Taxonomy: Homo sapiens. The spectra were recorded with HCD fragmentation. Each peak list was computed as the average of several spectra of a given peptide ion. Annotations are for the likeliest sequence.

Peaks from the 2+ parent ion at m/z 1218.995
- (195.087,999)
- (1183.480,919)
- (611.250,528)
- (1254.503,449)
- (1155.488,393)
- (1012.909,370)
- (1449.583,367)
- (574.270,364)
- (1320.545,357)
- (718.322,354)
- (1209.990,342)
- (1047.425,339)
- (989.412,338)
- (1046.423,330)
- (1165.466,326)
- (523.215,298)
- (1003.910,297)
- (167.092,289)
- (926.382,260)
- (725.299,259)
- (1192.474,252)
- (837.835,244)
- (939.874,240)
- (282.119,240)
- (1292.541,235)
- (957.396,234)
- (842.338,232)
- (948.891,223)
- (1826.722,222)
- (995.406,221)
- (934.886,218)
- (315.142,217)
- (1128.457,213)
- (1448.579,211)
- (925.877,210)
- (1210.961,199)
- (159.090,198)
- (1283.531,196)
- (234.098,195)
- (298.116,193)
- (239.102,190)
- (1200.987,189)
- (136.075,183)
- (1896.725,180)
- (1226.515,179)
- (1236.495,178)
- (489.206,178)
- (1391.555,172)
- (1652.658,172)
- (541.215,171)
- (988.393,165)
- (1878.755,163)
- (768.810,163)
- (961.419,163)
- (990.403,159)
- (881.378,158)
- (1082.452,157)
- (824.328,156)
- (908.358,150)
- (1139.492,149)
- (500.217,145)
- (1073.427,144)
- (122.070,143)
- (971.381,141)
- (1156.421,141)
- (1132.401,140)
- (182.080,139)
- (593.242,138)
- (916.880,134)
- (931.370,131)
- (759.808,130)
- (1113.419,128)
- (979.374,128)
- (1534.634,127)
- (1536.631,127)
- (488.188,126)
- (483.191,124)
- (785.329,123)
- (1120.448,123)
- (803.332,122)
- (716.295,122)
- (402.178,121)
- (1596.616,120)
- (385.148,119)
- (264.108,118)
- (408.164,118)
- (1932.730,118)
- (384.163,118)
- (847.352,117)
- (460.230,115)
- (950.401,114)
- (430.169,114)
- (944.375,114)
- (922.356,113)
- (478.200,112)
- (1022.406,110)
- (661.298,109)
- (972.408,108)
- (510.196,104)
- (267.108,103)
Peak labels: 195.087 (b2); 1183.480 (b13); 611.250 (b7); 1254.503 (y11); 1155.488 (a13); 1012.909 (b20²⁺); 1449.583 (b15); 1320.545 (b14); 1209.990 (p-H2O²⁺); 1047.425 (b21-H2O²⁺); 989.412 (b11); 1046.423 (b12); 1165.466 (b13-H2O); 523.215 (y5-H2O); 1003.910 (b20-H2O²⁺); 167.092 (a2); 725.299 (b15²⁺); 939.874 (b19-H2O²⁺); 282.119 (b3); 1292.541 (a14); 842.338 (b10); 948.891 (b19²⁺); 1826.722 (y17); 315.142 (int(WQ)); 1128.457 (b23²⁺); 1448.579 (y13); 159.090 (imm W); 239.102 (y2); 136.075 (imm Y); 1896.725 (b19); 1236.495 (y11-H2O); 489.206 (int(SSWQ)); 1391.555 (y12); 1652.658 (y15); 541.215 (y5); 988.393 (y9); 1878.755 (b19-H2O); 768.810 (b16²⁺); 961.419 (a11); 990.403 (b11 isotope); 824.328 (b10-H2O); 971.381 (b11-H2O); 182.080 (y1); 593.242 (b7-H2O); 759.808 (b16-H2O²⁺); 1113.419 (y22-NH3²⁺); 1536.631 (b16); 483.191 (b6); 785.329 (b9); 803.332 (b17-H2O²⁺); 716.295 (b15-H2O²⁺); 402.178 (int(SWQ)); 264.108 (b3-H2O); 408.164 (b5-H2O); 384.163 (int(SWQ-H2O)); 267.108 (int(HE))
Shortlist:
1. HGSGSGQSSGFGHHESSSWQSSGY - very high, 99%
PTMs: none
Bond coverage: 16 of 23
Residues the ladder does not order: H1-G2, G4-G6, S17-W19